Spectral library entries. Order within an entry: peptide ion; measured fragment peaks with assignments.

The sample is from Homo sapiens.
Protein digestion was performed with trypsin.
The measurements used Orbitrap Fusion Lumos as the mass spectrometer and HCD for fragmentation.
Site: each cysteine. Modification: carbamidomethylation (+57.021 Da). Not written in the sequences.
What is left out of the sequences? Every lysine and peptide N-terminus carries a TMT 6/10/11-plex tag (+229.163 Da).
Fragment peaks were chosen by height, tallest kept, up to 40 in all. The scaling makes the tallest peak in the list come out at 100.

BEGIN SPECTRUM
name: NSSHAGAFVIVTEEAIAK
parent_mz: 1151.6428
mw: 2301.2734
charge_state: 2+
• (178.330 100)
• (230.170 42) (intact tag)
• (344.212 16) (b1)
• (376.276 40) (y1)
• (431.246 12) (b2)
• (447.313 42) (y2)
• (518.276 22) (b3)
• (550.791 9) (b9^2)
• (551.283 9)
• (560.393 16) (y3)
• (607.329 10) (b10^2)
• (627.339 18) (a4)
• (631.433 22) (y4)
• (655.337 34) (b4)
• (656.866 10) (b11^2)
• (698.379 13) (b12-H2O^2)
• (726.375 25) (b5)
• (760.478 16) (y5)
• (762.884 9)
• (783.395 12) (b6)
• (826.439 11) (a7)
• (854.430 36) (b7)
• (872.441 8)
• (889.508 11) (y6)
• (973.511 10) (a8)
• (990.565 23) (y7)
• (991.585 15)
• (1001.498 26) (b8)
• (1089.645 18) (y8)
• (1100.567 22) (b9)
• (1143.135 23) (prec-NH3^2)
• (1143.622 16)
• (1202.720 19) (y9)
• (1213.647 15) (b10)
• (1214.649 18) (b10+i)
• (1302.779 13)
• (1312.714 12) (b11)
• (1576.930 9) (y13)
• (1577.887 13)
• (1648.956 9)
END SPECTRUM
Chance of being right: 99%

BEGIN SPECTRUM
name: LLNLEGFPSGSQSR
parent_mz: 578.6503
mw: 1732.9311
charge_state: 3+
• (110.071 13)
• (120.080 63) (imm. F)
• (136.075 10)
• (175.118 9) (y1)
• (178.329 16)
• (185.092 10)
• (213.086 12)
• (230.169 41) (intact tag)
• (343.254 11) (b1)
• (359.678 12) (y7^2)
• (376.275 41)
• (378.707 9)
• (387.222 28)
• (390.202 9)
• (447.313 18)
• (456.338 9) (b2)
• (472.296 12)
• (503.286 27)
• (534.262 9) (y5)
• (555.333 9)
• (561.355 34)
• (570.381 31) (b3)
• (571.372 20)
• (573.344 32)
• (605.349 10)
• (621.294 25) (y6)
• (659.355 9)
• (671.374 24)
• (676.383 35)
• (683.465 18) (b4)
• (718.348 42) (y7)
• (720.410 33)
• (741.448 10)
• (773.436 50)
• (812.506 15) (b5)
• (821.461 18)
• (849.455 100)
• (869.528 35) (b6)
• (899.489 9)
• (962.537 22)
END SPECTRUM
Chance of being right: 99%

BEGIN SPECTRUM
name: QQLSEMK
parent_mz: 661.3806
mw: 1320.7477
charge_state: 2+
• (173.149 9)
• (175.118 8)
• (175.157 7)
• (178.333 21)
• (183.076 6)
• (186.153 8)
• (200.103 12)
• (230.170 100) (intact tag)
• (246.156 20)
• (247.196 5)
• (330.234 23) (a1)
• (358.228 42) (b1)
• (375.256 6)
• (376.276 40) (y1)
• (458.292 11) (a2)
• (486.287 44) (b2)
• (507.315 25) (y2)
• (571.376 10) (a3)
• (599.368 23) (b3)
• (629.389 13)
• (636.356 12) (y3)
• (652.380 5) (prec-H2O^2)
• (652.866 24) (prec-NH3^2)
• (671.466 6)
• (686.402 17) (b4)
• (723.389 39) (y4)
• (787.446 8) (a5)
• (791.375 5)
• (815.442 29) (b5)
• (836.471 26) (y5)
• (946.487 21) (b6)
• (964.519 38)
• (1009.489 6)
• (1092.580 20)
• (1147.608 8)
• (1148.613 9)
• (1149.606 14)
• (1164.659 25)
• (1165.625 55)
• (1166.630 88)
END SPECTRUM
Chance of being right: 99%

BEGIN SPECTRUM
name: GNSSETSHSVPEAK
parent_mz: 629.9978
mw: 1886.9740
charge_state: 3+
• (110.071 37) (imm. H)
• (175.119 6)
• (178.337 3)
• (179.092 5)
• (197.102 4) (int(SH-CO))
• (207.088 6) (int(SH-H2O))
• (225.098 5) (int(SH))
• (230.170 18) (intact tag)
• (337.207 6) (y4^2)
• (376.276 11) (y1)
• (447.313 24) (y2)
• (501.246 10)
• (506.237 9) (b8-H2O^2)
• (506.740 11) (b8-H2O^2+i)
• (515.244 11) (b8^2)
• (533.295 4) (y8-H2O^2)
• (535.756 6)
• (541.253 4)
• (544.763 8)
• (545.263 9)
• (549.755 38) (b9-H2O^2)
• (550.256 42) (b9-H2O^2+i)
• (558.759 21) (b9^2)
• (575.298 5) (b4)
• (576.355 8) (y3)
• (585.294 6)
• (585.792 8)
• (599.287 5) (b10-H2O^2)
• (599.790 6) (b10-H2O^2+i)
• (673.408 100) (y4)
• (704.341 15) (b5)
• (732.440 28)
• (772.475 8) (y5)
• (787.379 4) (b6-H2O)
• (805.387 15) (b6)
• (859.508 10) (y6)
• (864.425 6) (a7)
• (874.409 15) (b7-H2O)
• (892.420 36) (b7)
• (961.579 5)
END SPECTRUM
Chance of being right: 99%

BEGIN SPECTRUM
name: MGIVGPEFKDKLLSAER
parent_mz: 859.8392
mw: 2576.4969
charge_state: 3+
• (110.071 15)
• (136.075 22)
• (157.133 14)
• (175.118 52) (y1)
• (178.332 70)
• (230.170 100) (intact tag)
• (333.216 19) (a1)
• (361.210 26) (b1)
• (418.232 36) (b2)
• (462.228 11) (y4)
• (503.319 22) (a3)
• (523.333 30) (y7^2)
• (531.317 50) (b3)
• (574.359 13)
• (630.385 26) (b4)
• (687.407 14) (b5)
• (763.922 13)
• (766.934 30) (b10^2)
• (802.132 15)
• (807.800 14)
• (833.004 19) (y10^2)
• (833.508 24) (y10^2+i)
• (840.159 21)
• (840.483 13)
• (854.171 45) (prec-NH3^3)
• (913.505 11) (b7)
• (946.051 21) (y12^2)
• (974.569 18) (y13^2)
• (975.070 29) (y13^2+i)
• (1024.100 23) (y14^2)
• (1024.599 45) (y14^2+i)
• (1045.652 39) (y7)
• (1109.158 12) (y16^2)
• (1109.649 35)
• (1143.642 11) (y8-NH3)
• (1175.178 25)
• (1202.189 15) (b16^2)
• (1202.691 44)
• (1210.696 20)
• (1211.192 96)
END SPECTRUM
Chance of being right: 99%

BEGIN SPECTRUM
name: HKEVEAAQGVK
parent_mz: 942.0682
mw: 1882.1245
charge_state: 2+
• (114.558 5)
• (152.842 6)
• (156.121 7)
• (160.732 8)
• (167.310 6)
• (173.508 6)
• (178.331 100)
• (208.288 7)
• (208.310 7)
• (230.170 84) (intact tag)
• (355.876 8)
• (376.276 58) (y1)
• (444.884 8)
• (532.366 24) (y3)
• (661.425 9)
• (704.899 13) (b9^2)
• (724.487 21) (b2)
• (731.465 16) (y5)
• (758.961 15) (y10^2)
• (759.462 30)
• (802.499 19) (y6)
• (853.531 16) (b3)
• (864.004 15)
• (864.514 20)
• (924.573 9)
• (931.544 13) (y7)
• (933.569 17) (prec-NH3^2)
• (1031.631 8)
• (1081.638 26) (b5)
• (1152.679 20) (b6)
• (1159.650 10) (y9)
• (1160.655 11) (y9+i)
• (1223.720 17) (b7)
• (1351.770 16) (b8)
• (1454.230 9)
• (1480.866 10)
• (1507.873 9) (b10)
• (1727.037 16)
• (1728.015 28)
• (1729.028 33)
END SPECTRUM
Chance of being right: 99%